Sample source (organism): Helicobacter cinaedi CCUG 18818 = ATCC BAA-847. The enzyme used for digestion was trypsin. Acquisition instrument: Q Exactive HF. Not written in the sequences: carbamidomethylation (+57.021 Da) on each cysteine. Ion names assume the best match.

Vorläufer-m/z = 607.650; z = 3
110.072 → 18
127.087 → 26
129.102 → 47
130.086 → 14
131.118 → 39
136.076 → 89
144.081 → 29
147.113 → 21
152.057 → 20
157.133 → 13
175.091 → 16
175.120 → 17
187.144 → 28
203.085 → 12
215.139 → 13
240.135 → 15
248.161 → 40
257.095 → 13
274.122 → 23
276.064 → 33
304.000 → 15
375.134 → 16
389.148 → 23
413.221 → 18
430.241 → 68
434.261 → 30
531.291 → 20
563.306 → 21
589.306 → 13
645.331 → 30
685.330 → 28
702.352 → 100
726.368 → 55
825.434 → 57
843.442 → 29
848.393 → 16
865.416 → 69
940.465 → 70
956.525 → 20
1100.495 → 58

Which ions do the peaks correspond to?
136.08	imm(Y)
175.09	a2
175.12	y1
187.14	int(TL-CO)
203.09	b2
215.14	int(TL)
413.22	y4-NH3
430.24	y4
531.29	y5
645.33	y6
685.33	y7-NH3
702.35	y7
825.43	b8-H2O
843.44	b8
848.39	y8-NH3
865.42	y8
956.53	b9

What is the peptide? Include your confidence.
* AMQKPSVTLYGNTPASR [confident]

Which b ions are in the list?
b2, b8 and b9.

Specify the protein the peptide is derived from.
Lipopolysaccharide heptosyltransferase 1 (rfaC, A0ABN0BAY8), residues 285 to 301 (not unique: other genes encoding it, 1).